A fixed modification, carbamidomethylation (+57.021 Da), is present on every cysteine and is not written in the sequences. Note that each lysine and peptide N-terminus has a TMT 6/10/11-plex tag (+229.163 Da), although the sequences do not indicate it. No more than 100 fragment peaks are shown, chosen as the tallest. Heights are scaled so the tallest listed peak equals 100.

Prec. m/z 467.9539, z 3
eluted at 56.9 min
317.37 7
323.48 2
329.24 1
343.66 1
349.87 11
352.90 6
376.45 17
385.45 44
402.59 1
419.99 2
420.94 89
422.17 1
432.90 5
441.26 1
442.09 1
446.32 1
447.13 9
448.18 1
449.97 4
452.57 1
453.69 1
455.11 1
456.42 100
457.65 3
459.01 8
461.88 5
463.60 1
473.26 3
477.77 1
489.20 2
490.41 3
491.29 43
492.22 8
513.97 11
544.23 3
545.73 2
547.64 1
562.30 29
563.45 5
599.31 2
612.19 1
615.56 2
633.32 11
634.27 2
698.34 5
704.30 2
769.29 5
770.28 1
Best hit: IAGQVAAAN[Deamidated]K
Estimated confidence: near certain, 98%
Also possible: -
Calculated monoisotopic mass: 1400.8393 Da
Precursor mass error: +0.4 ppm
Share of listed intensity explained: 82%
Bonds covered: 6 of 9
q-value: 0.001
Measured neutral mass: 1400.840 Da
Residues the ladder does not order: I1-Q4
Peak annotations:
b5^2 349.87
y5^2 352.90
b6^2 385.45
b7^2 420.94
b8-H2O^2 447.13
b8^2 456.42
y2-H2O 473.26
y2 491.29
y2 isotope 492.22
b9^2 513.97
y3-H2O 544.23
y3 562.30
y3 isotope 563.45
b4 599.31
y4 633.32
y4 isotope 634.27
b5 698.34
b6 769.29
b6 isotope 770.28

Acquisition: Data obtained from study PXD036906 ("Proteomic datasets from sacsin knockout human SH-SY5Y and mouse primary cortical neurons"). Species: Mus musculus. The peptides come from proteins digested with trypsin. MS2 fragmentation method: CID. Fragment masses are of low resolution, good to about 0.5 m/z.